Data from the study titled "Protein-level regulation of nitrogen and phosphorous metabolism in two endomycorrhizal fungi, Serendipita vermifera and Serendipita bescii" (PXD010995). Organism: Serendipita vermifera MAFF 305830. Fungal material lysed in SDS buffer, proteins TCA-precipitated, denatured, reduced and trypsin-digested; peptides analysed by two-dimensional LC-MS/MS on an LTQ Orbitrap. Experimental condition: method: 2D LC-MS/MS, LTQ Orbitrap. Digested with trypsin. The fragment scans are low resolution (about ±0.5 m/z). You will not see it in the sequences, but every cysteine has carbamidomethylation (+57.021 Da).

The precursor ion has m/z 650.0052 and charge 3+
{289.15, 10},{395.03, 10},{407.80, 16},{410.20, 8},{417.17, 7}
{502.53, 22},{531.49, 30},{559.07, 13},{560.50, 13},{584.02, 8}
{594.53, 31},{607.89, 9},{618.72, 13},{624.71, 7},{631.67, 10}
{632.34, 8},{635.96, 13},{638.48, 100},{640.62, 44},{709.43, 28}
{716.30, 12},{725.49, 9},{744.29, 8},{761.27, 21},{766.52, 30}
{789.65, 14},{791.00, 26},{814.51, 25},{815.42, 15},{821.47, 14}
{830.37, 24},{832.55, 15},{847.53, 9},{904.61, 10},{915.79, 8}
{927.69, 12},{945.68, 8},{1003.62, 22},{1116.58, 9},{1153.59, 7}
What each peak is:
- 289.15: y2
- 502.53: b10++
- 531.49: y4
- 559.07: b11++
- 594.53: b12++
- 709.43: b14++
- 744.29: y6-NH3
- 761.27: y6
- 766.52: b15++
- 791.00: y15-H2O++
- 814.51: y7-H2O
- 815.42: y7-H2O iso1
- 821.47: b16-H2O++
- 830.37: b16++ or b8-NH3
- 832.55: y7
- 847.53: b8
- 904.61: b9
- 945.68: y8
- 1003.62: b10
- 1116.58: b11
Top candidate: VHLPVDQ[+0.9840]GGVLATENQNR, probability 75%
Measured neutral mass: 1946.994 Da